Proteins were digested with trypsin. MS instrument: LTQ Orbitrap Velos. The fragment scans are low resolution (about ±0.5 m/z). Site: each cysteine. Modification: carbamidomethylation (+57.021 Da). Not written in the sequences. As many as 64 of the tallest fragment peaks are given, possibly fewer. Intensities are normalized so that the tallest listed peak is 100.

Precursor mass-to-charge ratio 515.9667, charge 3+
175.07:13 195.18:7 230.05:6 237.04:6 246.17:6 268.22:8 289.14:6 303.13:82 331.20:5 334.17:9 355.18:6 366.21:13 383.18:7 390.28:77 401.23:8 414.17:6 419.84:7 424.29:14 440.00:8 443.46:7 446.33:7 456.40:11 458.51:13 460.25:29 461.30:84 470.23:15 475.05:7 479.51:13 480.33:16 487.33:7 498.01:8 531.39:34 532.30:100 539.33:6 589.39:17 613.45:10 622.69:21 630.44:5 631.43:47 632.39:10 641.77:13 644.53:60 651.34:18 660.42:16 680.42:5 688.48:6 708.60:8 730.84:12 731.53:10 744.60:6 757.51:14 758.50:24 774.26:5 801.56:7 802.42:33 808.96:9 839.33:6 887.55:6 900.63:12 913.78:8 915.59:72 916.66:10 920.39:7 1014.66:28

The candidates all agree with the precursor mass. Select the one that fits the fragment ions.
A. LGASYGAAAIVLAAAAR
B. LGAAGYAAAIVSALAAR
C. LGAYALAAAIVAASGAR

C; LGAYALAAAIVAASGAR. How many b and y ions does each candidate match? 4 for A, 4 for B and 18 for C.

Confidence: 0.99
Annotated peaks:
  175.07 y1
  246.17 y2
  303.13 y3
  366.21 b8^2
  390.28 y4
  458.51 b10^2
  461.30 y5
  479.51 y11^2
  532.30 y6
  589.39 b6
  613.45 b14-18^2 or y7-18
  622.69 b14^2
  631.43 y7
  632.39 y7+i
  651.34 b15^2
  660.42 b7
  688.48 y15^2
  731.53 b8
  744.60 y8
  802.42 b9
  915.59 b10
  916.66 b10+i
  1014.66 b11